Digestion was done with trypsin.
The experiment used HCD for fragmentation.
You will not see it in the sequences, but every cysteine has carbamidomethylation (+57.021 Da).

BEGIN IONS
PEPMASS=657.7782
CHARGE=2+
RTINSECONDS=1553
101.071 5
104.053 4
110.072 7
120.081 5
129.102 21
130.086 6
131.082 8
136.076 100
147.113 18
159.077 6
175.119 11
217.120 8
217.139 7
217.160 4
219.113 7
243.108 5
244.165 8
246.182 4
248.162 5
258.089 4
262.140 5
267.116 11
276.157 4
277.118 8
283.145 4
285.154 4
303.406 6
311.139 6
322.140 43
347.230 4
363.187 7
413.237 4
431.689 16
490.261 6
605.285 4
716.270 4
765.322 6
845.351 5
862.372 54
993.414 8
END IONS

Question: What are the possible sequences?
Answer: SAYMPCDTQNK (confident)

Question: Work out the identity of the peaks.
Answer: 101.07 -> Imm-Q; 104.05 -> Imm-M; 129.10 -> y1-H2O; 130.09 -> y1-NH3; 131.08 -> a2; 136.08 -> Imm-Y; 147.11 -> y1; 159.08 -> b2; 243.11 -> int QN; 258.09 -> int PC; 322.14 -> b3; 431.69 -> y7 2+; 490.26 -> y4; 605.29 -> y5; 716.27 -> int PCDTQN; 765.32 -> y6; 845.35 -> y7-NH3; 862.37 -> y7; 993.41 -> y8

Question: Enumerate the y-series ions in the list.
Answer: y1, y4, y5, y6, y7 and y8.

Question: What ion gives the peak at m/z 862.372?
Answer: The annotation at m/z 862.372 is y7, which stands for the last 7 residues (PCDTQNK), charge 1+.

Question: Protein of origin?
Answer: Dipeptidase 1 (Dpep1, P31428, Mus musculus), residues 82 to 92.

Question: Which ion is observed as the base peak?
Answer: Ion: Imm-Y. m/z: 136.076. Corresponds to the immonium ion of tyrosine.